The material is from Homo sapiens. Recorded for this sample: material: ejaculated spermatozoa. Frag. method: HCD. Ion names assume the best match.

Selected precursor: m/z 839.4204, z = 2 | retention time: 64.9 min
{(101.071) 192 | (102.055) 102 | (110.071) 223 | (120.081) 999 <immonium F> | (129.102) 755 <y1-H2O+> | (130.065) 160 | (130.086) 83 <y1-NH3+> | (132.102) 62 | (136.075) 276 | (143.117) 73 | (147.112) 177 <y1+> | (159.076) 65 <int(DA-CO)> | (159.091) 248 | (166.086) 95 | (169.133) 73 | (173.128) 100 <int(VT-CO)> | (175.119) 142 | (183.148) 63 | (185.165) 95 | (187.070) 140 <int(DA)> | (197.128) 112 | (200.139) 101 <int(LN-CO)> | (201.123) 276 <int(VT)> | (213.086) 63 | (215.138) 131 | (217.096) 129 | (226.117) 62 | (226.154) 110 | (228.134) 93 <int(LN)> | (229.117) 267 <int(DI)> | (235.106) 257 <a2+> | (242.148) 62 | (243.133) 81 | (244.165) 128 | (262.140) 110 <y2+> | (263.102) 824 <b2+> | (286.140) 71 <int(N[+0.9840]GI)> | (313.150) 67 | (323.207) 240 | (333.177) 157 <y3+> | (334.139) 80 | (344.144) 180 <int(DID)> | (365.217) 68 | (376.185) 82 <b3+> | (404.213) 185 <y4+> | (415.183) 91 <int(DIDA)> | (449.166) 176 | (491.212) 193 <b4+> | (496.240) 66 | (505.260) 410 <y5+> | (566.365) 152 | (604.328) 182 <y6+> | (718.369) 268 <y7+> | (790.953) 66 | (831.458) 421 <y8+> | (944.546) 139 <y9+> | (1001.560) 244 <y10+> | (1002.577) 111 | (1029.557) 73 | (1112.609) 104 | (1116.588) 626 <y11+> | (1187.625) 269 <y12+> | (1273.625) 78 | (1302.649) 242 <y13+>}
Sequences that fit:
  FDIDAN[+0.9840]GILNVTAADK - secure
PTMs: deamidation on N6
Molecular formula: C73H116N18O27
Precursor error: +0.3 ppm
Intensity explained: 67%
Neutral mass: 1676.826 Da
Order not fixed by the main ion series: F1-D2